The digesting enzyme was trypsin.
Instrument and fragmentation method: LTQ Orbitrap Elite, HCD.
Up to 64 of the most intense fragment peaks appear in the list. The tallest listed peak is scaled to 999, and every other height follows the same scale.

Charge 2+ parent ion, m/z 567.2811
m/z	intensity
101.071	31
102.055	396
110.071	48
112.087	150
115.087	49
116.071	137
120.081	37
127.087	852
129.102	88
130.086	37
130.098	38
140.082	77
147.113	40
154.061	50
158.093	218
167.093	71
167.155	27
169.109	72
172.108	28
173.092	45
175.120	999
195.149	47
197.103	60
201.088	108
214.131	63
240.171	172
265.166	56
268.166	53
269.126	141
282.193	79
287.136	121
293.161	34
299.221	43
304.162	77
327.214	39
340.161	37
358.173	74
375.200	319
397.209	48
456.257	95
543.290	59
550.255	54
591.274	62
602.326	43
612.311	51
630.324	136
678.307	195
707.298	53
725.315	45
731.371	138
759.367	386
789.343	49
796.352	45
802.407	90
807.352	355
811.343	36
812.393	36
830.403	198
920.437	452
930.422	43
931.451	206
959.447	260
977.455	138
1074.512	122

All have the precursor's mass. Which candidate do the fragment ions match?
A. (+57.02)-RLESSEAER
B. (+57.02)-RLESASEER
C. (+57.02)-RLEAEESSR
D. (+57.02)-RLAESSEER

The answer is (+57.02)-RLESSEAER, option A. Tally of matched b and y ions: 15 for A, 12 for B, 8 for C and 8 for D.

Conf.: 90%
Assigned peaks: 102.055 immonium E, 112.087 immonium R-NH3, 158.093 y1-NH3, 173.092 internal EA-CO, 175.120 y1, 201.088 internal EA, 214.131 b1, 287.136 y2-NH3, 299.221 a2, 304.162 y2, 327.214 b2, 358.173 y3-NH3, 375.200 y3, 456.257 b3, 543.290 b4, 591.274 y5, 602.326 a5, 612.311 b5-H2O, 630.324 b5, 678.307 y6, 731.371 a6, 759.367 b6, 789.343 y7-H2O, 802.407 a7, 807.352 y7, 812.393 b7-H2O, 830.403 b7, 920.437 y8, 931.451 a8, 959.447 b8